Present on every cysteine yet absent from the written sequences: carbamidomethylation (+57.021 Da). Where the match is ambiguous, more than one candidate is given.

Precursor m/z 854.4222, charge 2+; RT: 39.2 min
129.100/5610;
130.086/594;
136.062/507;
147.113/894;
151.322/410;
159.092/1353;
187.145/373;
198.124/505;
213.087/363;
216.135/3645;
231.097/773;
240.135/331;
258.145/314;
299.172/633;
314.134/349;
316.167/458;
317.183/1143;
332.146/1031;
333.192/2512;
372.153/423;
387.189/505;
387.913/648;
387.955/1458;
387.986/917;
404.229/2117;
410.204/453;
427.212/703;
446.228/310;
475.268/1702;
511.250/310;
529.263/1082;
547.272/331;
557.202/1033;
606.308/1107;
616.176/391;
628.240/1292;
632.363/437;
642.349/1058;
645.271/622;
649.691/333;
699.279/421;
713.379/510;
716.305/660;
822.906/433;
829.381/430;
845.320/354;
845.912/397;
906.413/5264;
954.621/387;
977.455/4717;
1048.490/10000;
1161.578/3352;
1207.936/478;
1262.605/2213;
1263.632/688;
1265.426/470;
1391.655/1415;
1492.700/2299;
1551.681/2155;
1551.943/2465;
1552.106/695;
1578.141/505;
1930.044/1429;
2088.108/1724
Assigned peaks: y1 +K 147.11, y2 +W 333.19, y3 +A 404.23, y4 +A 475.27, y5 +M 606.31, y8 +GNE 906.41, y9 +A 977.46, y10 +A 1048.49, y11 +I 1161.58, y12 +T 1262.61, y13 +E 1391.66, y14 +T 1492.70, b2 +SK 216.14, b3 +T 317.18, b4 +E 446.23, b5 +T 547.27, y1-NH3 130.09, y2-NH3 316.17, b2-H2O 198.12, b3-H2O 299.17, b5-H2O 529.26, b6-H2O 642.35, b7-H2O 713.38, prec-NH3 2+ 845.91, internal TE-H2O 213.09, internal TE 231.10, internal TET-H2O 314.13, internal TET 332.15, internal AGNE 372.15, imm. W 159.09
Likeliest peptide: SKTETIAAGNEMAAWK
How sure: 99%
Chemical formula: C73H118N20O25S
Calculated mass: 1706.8298 Da
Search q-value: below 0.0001
Residues the ladder does not order: S1-K2, G9-E11

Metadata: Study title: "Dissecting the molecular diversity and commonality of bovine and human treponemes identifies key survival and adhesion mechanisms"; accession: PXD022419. Recorded for this sample: organism: Treponema phagedenis; material: cell pellet. Proteolysis: trypsin. For these measurements the instrument was Q Exactive.